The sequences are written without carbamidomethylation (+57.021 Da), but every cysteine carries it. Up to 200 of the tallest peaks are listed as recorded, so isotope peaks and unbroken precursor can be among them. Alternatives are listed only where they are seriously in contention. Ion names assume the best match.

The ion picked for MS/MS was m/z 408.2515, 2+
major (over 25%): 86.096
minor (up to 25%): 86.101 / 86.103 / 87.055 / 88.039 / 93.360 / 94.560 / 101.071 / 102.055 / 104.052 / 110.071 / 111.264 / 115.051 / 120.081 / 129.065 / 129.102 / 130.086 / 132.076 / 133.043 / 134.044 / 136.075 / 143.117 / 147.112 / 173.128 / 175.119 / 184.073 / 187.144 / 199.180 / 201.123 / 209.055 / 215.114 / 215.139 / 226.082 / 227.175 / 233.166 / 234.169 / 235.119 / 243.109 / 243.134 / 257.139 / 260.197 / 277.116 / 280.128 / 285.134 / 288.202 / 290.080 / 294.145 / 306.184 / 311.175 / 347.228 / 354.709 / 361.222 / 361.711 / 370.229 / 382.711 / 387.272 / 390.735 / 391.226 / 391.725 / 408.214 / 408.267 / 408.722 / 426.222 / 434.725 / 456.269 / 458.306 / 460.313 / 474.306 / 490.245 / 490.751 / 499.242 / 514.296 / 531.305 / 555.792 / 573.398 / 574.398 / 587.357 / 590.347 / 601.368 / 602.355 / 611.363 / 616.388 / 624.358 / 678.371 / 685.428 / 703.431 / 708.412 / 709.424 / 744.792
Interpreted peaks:
m/z 147.112: y1
m/z 260.197: y2
m/z 347.228: y3
m/z 460.313: y4
m/z 573.398: y5
m/z 243.109: b2
m/z 129.102: y1-18
m/z 130.086: y1-17
m/z 226.082: b2-17
m/z 87.055: a1
m/z 215.114: a2
m/z 86.096: imm. L/I
m/z 101.071: imm. Q
m/z 574.398: y5 13C
What it could be:
  NQLLSLK, near certain, 99%
Modified residues: none; Elemental formula: C36H66N10O11; Monoisotopic mass: 814.4913 Da; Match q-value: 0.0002; Stretches of unproven order: N1-Q2
Likely co-fragmented peptide: LLECPHLSVR, 3+, precursor 408.56. Ions: y1 175.119, b2 227.175, y3 361.222, y4 474.306, y5 611.363, y6 708.412

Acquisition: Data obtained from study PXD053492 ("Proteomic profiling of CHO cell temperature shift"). Source organism: Cricetulus griseus. Conditions of this sample: strain: CHO-K1 (monoclonal antibody producing); material: cells; medium: SFM-II; treatment: temperature shift to 31 °C. Enzymatic digestion was performed using trypsin. Mass spectrometer: Orbitrap Eclipse. Fragmentation method: HCD.